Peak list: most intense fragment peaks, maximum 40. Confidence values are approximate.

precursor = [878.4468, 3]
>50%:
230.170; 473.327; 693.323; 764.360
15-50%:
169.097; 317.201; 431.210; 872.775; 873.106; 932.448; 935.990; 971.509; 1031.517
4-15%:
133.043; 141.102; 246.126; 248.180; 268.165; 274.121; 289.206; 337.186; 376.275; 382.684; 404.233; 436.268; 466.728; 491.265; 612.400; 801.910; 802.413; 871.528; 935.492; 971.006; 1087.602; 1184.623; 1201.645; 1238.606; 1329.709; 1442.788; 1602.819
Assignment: (tmt)-SSSSDAPAVC(cam)LQNSENQRPK(tmt) [confident]
PTMs: a TMT 6/10/11-plex tag on the N-terminus, carbamidomethylation on C10 and a TMT 6/10/11-plex tag on K20
Protein match: WD repeat and HMG-box DNA-binding protein 1 (Wdhd1, P59328)
Protein positions: 989-1008
Species: Mus musculus
Neutral mass: 2632.319 Da
Order not shown by the fragments: S4-D5, P7-A8, S14-E15, N16-R18
Peaks accounted for: 376.275: y1, 473.327: y2, 871.528: y5, 436.268: y5^2, 1087.602: y7, 1201.645: y8, 1329.709: y9, 1442.788: y10, 1602.819: y11, 801.910: y11^2, 935.492: y14^2, 971.006: y15^2, 317.201: b1, 404.233: b2, 491.265: b3, 693.323: b5, 764.360: b6, 932.448: b8, 1031.517: b9, 612.400: y3-17, 1184.623: y8-17, 289.206: a1, 872.775: p-17^3, 141.102: internal AP-28, 169.097: internal AP, 246.126: internal C(cam)L-28, 268.165: internal PAV, 274.121: internal C(cam)L, 133.043: immonium C(cam), 230.170: whole tag, 802.413: y11^2 iso1, 873.106: p-17^3 iso1, 935.990: y14^2 iso1, 971.509: y15^2 iso1

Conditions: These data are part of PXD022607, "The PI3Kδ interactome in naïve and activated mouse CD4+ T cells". The sample derives from Mus musculus. Experimental condition: material: CD4+ T cell blasts; extract: streptavidin affinity purification; mixed: p110δ-AviTag vs control pull-down, unstimulated vs TCR-stimulated. Protein digestion was performed with trypsin. These are HCD spectra acquired on Q Exactive Plus.